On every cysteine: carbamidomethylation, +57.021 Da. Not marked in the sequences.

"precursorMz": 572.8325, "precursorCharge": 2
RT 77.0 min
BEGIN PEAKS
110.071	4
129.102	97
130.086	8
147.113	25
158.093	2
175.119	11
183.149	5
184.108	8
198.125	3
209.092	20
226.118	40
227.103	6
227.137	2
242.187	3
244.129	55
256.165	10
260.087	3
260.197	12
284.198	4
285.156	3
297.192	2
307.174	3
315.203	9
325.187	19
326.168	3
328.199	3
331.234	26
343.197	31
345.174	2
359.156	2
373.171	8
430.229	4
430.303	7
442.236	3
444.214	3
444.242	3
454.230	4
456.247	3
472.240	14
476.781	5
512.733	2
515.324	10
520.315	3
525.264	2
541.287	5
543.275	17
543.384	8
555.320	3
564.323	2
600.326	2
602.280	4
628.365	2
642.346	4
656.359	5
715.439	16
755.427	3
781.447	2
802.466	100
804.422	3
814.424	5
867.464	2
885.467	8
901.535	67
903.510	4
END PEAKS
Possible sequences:
* DKVSGDLVALK | confident
Calculated mass: 1143.6499 Da
Bonds covered: 9 of 10
Organism: Homo sapiens
Observed mass: 1143.650 Da
Stretches of unproven order: G5-D6
Peak labels:
BEGIN PEAKS
110.071	4 n/a
129.102	97 y1-H2O
130.086	8 y1-NH3
147.113	25 y1
158.093	2 n/a
175.119	11 n/a
183.149	5 n/a
184.108	8 n/a
198.125	3 n/a
209.092	20 n/a
226.118	40 b2-H2O
227.103	6 b2-NH3
227.137	2 n/a
242.187	3 y2-H2O
244.129	55 b2
256.165	10 n/a
260.087	3 SGD internal
260.197	12 y2
284.198	4 LVA internal
285.156	3 n/a
297.192	2 n/a
307.174	3 n/a
315.203	9 a3
325.187	19 b3-H2O
326.168	3 b3-NH3
328.199	3 n/a
331.234	26 y3
343.197	31 b3
345.174	2 n/a
359.156	2 VSGD internal
373.171	8 SGDL internal
430.229	4 b4
430.303	7 y4
442.236	3 n/a
444.214	3 n/a
444.242	3 n/a
454.230	4 n/a
456.247	3 n/a
472.240	14 n/a
476.781	5 n/a
512.733	2 n/a
515.324	10 y10²⁺
520.315	3 n/a
525.264	2 n/a
541.287	5 n/a
543.275	17 n/a
543.384	8 y5
555.320	3 n/a
564.323	2 precursor-NH3²⁺
600.326	2 n/a
602.280	4 b6
628.365	2 n/a
642.346	4 n/a
656.359	5 n/a
715.439	16 y7
755.427	3 n/a
781.447	2 n/a
802.466	100 y8
804.422	3 n/a
814.424	5 b8
867.464	2 b9-H2O
885.467	8 b9
901.535	67 y9
903.510	4 n/a
END PEAKS

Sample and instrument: The sample derives from Homo sapiens. Digestion enzyme: trypsin. Precursors were fragmented using HCD.